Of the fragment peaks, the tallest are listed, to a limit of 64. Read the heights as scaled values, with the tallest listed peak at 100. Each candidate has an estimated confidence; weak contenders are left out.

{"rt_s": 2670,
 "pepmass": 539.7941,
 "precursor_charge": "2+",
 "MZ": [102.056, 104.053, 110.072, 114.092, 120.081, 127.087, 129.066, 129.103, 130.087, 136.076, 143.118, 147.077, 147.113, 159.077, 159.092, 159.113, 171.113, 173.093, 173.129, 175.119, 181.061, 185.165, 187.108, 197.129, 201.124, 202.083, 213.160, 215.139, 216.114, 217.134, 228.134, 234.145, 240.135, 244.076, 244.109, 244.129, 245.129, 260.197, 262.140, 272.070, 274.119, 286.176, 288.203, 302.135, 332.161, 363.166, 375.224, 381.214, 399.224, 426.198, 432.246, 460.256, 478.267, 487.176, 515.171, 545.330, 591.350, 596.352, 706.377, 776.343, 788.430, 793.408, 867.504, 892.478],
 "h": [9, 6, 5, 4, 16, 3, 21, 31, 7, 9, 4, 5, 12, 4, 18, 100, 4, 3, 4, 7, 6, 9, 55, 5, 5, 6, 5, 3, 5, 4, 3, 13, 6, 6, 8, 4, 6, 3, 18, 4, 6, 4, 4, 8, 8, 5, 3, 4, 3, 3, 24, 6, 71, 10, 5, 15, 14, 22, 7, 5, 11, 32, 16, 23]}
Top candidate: SVVSDIPFSK
Probability correct: 0.99
Could also be: nothing close
Chemical formula: C49H79N11O16
Calculated monoisotopic mass: 1077.5706 Da
Mass error: +2.8 ppm
Backbone bonds with an ion: 8 of 9
Protein: Large ribosomal subunit protein eL22 (LOC116301760, A0A6P8IIW2)
Peptide ends: one end was not made by the enzyme
Ions assigned: [(159.11, "a_2"), (478.27, "y_4"), (187.11, "b_2"), (793.41, "y_7"), (129.10, "y_1-H2O"), (892.48, "y_8"), (120.08, "immonium F"), (591.35, "y_5"), (234.15, "y_2"), (147.11, "y_1"), (332.16, "internal-PFS"), (302.14, "internal-VSD"), (706.38, "y_6"), (130.09, "y_1-NH3"), (245.13, "internal-PF"), (460.26, "y_4-H2O"), (217.13, "internal-PF-CO"), (381.21, "y_3"), (286.18, "b_3")]

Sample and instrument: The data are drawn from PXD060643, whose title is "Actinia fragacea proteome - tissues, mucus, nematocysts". The sample analysed here came from Actinia fragacea. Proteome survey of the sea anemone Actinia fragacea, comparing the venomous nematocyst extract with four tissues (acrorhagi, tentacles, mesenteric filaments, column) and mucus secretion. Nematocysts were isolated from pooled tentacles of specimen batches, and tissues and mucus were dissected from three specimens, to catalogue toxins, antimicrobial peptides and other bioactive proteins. Sample details: extract: SDT buffer protein extract, trypsin digest. The proteins had been digested by trypsin. How were the spectra acquired? On Q Exactive HF, using HCD.